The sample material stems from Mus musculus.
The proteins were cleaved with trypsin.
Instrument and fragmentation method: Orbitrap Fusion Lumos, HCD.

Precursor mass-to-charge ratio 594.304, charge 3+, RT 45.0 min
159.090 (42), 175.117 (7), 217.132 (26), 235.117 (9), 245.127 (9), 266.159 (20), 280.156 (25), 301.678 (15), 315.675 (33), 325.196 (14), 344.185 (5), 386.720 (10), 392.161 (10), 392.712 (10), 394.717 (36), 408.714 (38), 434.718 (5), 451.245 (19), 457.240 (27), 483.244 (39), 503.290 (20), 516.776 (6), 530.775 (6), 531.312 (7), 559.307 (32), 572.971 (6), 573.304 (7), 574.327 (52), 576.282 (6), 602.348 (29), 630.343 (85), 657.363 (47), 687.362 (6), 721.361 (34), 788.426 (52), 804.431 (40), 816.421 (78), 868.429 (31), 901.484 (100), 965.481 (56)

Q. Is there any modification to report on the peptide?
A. Yes. Reportable: oxidation on M10.

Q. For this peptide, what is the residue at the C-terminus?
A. It is arginine (R).

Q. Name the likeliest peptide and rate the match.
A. PARPHAWPFM(ox)ASLQR (prob. 0.99)

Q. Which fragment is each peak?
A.
| m/z | ion |
|---|---|
| 159.090 | imm. W |
| 175.117 | y1 |
| 217.132 | internal PF-28 |
| 235.117 | internal PH |
| 245.127 | internal PF |
| 280.156 | b5(2+) |
| 315.675 | b6(2+) |
| 325.196 | b3 |
| 392.161 | internal PFM(ox) |
| 408.714 | b7(2+) |
| 434.718 | y7(2+) |
| 451.245 | y8-64(2+) |
| 457.240 | b8(2+) |
| 483.244 | y8(2+) |
| 503.290 | y4 |
| 530.775 | b9(2+) |
| 531.312 | a5 |
| 559.307 | b5 |
| 572.971 | precursor-64(3+) |
| 573.304 | precursor-64(3+) M+1 |
| 574.327 | y5 |
| 576.282 | y9(2+) |
| 602.348 | a6 |
| 630.343 | b6 |
| 657.363 | y6-64 |
| 721.361 | y6 |
| 788.426 | a7 |
| 804.431 | y7-64 |
| 816.421 | b7 |
| 868.429 | y7 |
| 901.484 | y8-64 |
| 965.481 | y8 |

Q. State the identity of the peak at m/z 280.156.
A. m/z 280.156 is b5(2+): the first 5 residues (PARPH), charge 2+.

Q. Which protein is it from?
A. Neutrophil elastase (Elane, Q3UP87), residues 34 to 48 (not unique: other genes encoding it, 1).

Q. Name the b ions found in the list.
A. b3, b5, b6, b7, b8 and b9.

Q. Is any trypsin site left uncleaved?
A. None present.